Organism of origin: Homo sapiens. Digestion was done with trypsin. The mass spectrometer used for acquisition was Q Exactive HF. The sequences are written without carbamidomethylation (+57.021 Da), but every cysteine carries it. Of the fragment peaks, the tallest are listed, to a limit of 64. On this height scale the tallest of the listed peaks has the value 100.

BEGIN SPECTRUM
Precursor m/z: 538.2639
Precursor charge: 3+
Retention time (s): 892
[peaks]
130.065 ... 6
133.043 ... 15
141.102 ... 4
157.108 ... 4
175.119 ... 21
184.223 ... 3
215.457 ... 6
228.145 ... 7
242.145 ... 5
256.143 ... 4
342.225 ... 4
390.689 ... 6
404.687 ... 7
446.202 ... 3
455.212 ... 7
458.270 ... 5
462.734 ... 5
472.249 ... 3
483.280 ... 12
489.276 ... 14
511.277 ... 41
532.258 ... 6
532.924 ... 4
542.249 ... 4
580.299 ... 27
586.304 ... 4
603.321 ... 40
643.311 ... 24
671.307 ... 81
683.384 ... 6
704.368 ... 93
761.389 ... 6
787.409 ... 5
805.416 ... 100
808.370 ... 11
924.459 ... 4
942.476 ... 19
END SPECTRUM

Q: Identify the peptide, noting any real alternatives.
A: RAPWCHTTNSQVR
Certainty: almost certain

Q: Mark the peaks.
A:
imm C(cam): 133.043
y1-H2O: 157.108
y1: 175.119
b2: 228.145
b4++: 256.143
b6++: 404.687
b7-H2O++: 446.202
b7++: 455.212
y8-H2O++: 462.734
y4-NH3: 472.249
a4: 483.280
y4: 489.276
b4: 511.277
precursor-H2O+++: 532.258
y5: 603.321
a5: 643.311
b5: 671.307
y6: 704.368
y7-H2O: 787.409
y7: 805.416
b6: 808.370
y8-H2O: 924.459
y8: 942.476

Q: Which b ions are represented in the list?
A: b2, b4, b5, b6 and b7.